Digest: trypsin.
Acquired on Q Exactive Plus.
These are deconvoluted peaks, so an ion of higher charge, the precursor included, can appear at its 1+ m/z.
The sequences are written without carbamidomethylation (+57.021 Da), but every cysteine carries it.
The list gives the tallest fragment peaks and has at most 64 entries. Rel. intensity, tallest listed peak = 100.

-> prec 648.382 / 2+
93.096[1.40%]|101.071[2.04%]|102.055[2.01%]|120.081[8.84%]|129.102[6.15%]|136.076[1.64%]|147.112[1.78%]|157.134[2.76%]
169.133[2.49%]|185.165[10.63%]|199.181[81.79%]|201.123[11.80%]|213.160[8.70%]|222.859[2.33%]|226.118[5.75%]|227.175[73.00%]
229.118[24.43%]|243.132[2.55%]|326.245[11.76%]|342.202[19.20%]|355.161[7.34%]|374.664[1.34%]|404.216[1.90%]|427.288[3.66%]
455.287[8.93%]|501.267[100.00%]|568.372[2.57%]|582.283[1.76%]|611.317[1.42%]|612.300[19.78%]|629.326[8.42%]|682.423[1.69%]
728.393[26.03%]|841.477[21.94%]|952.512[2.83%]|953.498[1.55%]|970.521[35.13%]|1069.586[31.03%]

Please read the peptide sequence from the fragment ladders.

The uncharged mass of the precursor at m/z 648.382 (2+) is 1294.749 Da.

Take water plus a proton (19.018) as the start and read the y series from the C-terminus:
y1 147.112: +128.094 = K
y3 404.216: +257.104 = possibly A + W, or E + Q
y4 501.267: +97.051 = P
y5 629.326: +128.059 = Q
y6 728.393: +99.067 = V
y7 841.477: +113.084 = L/I
y8 970.521: +129.044 = E
y9 1069.586: +99.065 = V
Between the last y ion and the whole peptide (MH+): 226.17 = a mass that would fit L/I + L/I

b ions, from the N-terminus, starting at a proton (1.007):
b2 227.175: +226.168 = a mass that would fit L/I + L/I
b3 326.245: +99.070 = V
b4 455.287: +129.042 = E
b5 568.372: +113.085 = L/I

These steps get as far as [226.168 Da]VELVQP[257.104 Da]K, leaving the gaps open. Leu and Ile weigh the same, so both are written L.

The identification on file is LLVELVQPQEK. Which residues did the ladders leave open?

The gap of 226.168 is LL, calculated 226.168.
The gap of 257.104 is QE, calculated 257.101.
Peptide mass: 1294.750 Da (calculated).

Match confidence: 99%
Identified fragments:
147.112  y1
404.216  y3
501.267  y4
629.326  y5
728.393  y6
841.477  y7
970.521  y8
1069.586  y9
227.175  b2
326.245  b3
455.287  b4
568.372  b5
129.102  y1-H2O
611.317  y5-H2O
612.300  y5-NH3
952.512  y8-H2O
953.498  y8-NH3
199.181  a2
427.288  a4
185.165  internal LV-CO
201.123  internal VE-CO
213.160  internal LV
226.118  internal QP
229.118  internal VE
243.132  internal EL
342.202  internal LVE
355.161  internal PQE
101.071  Q immonium
102.055  E immonium